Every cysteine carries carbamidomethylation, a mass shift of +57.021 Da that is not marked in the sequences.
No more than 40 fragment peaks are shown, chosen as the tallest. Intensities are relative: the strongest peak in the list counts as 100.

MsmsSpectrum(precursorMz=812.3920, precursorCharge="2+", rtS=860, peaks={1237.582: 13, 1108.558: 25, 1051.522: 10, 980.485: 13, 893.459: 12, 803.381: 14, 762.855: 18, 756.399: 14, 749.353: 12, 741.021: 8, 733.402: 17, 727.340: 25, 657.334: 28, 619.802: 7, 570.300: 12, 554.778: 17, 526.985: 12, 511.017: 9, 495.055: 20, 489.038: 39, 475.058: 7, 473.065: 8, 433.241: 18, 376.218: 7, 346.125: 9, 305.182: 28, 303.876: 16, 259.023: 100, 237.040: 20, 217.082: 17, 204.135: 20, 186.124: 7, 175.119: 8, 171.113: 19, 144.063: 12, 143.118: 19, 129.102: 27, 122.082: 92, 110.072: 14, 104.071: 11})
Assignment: VASEEGASHVSHGATGK
Assignment confidence: firm
Also possible: none in contention
PTMs: none
Molecular formula: C66H106N22O26
Precursor mass error: +2.8 ppm
Intensity explained: 49%
Backbone bonds with an ion: 14 of 16
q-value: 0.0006
Precursor neutral mass: 1622.769 Da
Residues whose order the peaks leave open: S3-E4, G16-K17
Peaks accounted for:
110.072 → immonium H
129.102 → y1-H2O
143.118 → a2
171.113 → b2
186.124 → y2-H2O
204.135 → y2
217.082 → internal SE
305.182 → y3
346.125 → internal SEE
376.218 → y4
433.241 → y5
554.778 → y12++
570.300 → y6
657.334 → y7
727.340 → y15++
756.399 → y8
762.855 → y16++
803.381 → p-H2O++
893.459 → y9
980.485 → y10
1051.522 → y11
1108.558 → y12
1237.582 → y13

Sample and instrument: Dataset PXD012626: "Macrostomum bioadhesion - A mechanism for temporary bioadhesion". Organism of origin: Macrostomum lignano. Sample conditions: strain: DV1. The digestion used trypsin. Spectra from Q Exactive, fragmentation method HCD.